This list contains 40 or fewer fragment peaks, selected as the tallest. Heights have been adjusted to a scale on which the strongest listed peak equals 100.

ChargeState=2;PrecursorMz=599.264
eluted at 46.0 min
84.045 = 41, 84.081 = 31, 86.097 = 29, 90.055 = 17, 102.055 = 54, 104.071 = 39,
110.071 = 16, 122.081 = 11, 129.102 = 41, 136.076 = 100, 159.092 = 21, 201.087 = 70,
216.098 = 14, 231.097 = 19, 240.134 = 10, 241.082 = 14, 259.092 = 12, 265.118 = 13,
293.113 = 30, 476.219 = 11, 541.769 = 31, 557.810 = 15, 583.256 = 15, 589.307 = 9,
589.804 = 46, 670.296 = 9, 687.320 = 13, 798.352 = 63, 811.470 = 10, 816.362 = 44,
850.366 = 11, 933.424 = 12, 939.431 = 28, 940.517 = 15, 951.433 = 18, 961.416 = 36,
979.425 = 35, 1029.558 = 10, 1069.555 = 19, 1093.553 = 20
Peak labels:
| m/z | ion |
|---|---|
| 90.055 | y1 +A |
| 939.431 | y7 |
| 259.092 | b2 +EE |
| 816.362 | b6 |
| 979.425 | b7 +Y |
| 201.087 | y2-H2O |
| 241.082 | b2-H2O |
| 583.256 | b4-H2O |
| 670.296 | b5-H2O |
| 798.352 | b6-H2O |
| 961.416 | b7-H2O |
| 102.055 | a1 |
| 231.097 | a2 |
| 951.433 | a7 |
| 216.098 | int. SQ |
| 265.118 | int. YE-CO |
| 293.113 | int. YE |
| 84.045 | E-H2O immonium |
| 136.076 | Y immonium |
| 159.092 | W immonium |
Sequence: EEWRSQYEA
ID confidence: secure
Modifications: none
Matched intensity: 62%
Cleavages seen: 4 of 8
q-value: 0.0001
Protein: TRAF3-interacting JNK-activating modulator (TRAF3IP3, Q9Y228)
Location: 316-324
Organism: Homo sapiens
Precursor neutral mass: 1196.513 Da

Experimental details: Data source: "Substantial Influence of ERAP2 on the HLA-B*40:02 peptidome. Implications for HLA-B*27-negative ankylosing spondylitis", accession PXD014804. Sample source (organism): Homo sapiens. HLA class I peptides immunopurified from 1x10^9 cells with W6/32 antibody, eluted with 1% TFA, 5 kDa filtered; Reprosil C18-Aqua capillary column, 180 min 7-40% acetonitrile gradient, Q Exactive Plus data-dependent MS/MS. Recorded for this sample: strain: HMy2.C1R transfected with HLA-B*40:02; material: B lymphoblastoid cells; extract: HLA class I-bound peptides (W6/32 immunoaffinity, acid elution). The samples were not digested with a protease. Fragmentation was carried out by HCD.